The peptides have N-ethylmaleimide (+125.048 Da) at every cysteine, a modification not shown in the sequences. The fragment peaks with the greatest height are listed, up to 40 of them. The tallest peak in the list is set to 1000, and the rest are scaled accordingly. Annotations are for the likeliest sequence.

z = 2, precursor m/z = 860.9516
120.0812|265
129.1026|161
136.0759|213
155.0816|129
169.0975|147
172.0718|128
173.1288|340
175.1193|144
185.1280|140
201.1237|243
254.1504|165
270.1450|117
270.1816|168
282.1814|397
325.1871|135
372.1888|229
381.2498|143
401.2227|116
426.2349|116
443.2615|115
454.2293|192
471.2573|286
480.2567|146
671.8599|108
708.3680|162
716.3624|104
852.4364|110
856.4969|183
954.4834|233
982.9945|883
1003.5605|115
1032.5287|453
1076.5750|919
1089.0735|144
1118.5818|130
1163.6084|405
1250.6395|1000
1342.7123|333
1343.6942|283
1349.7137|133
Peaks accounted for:
y1	175.12
y4	480.26
y6	708.37
y10	1076.58
y11	1163.61
y12	1250.64
y13	1349.71
b2	201.12
b4	372.19
b5	471.26
b5-NH3	454.23
a2	173.13
a5	443.26
precursor-NH3(2+)	852.44
int(PA)	169.10
int(GN)	172.07
immonium F	120.08
Plausible peptides:
1. SIGNVSSPASILDSFAR 0.99
Mods: none; Monoisotopic mass: 1719.8792 Da; Intensity explained: 50%; Bonds covered: 8 of 16; Source protein: LD06050p (Dmel\CG5026, Q8SZY7); Residues: 329-345; Taxon: Drosophila melanogaster; Neutral mass: 1719.889 Da; Residues whose order the peaks leave open: S1-I2, G3-N4, P8-I11, L12-D13, S14-A16

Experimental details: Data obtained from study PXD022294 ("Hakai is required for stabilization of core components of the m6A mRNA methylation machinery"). Species sampled: Drosophila melanogaster. Recorded for this sample: strain: S2R+; material: cells; silac mix: Hakai knockdown (heavy) vs lacZ control knockdown (light), forward. The digesting enzyme was trypsin. MS instrument: Q Exactive Plus | fragmentation: HCD.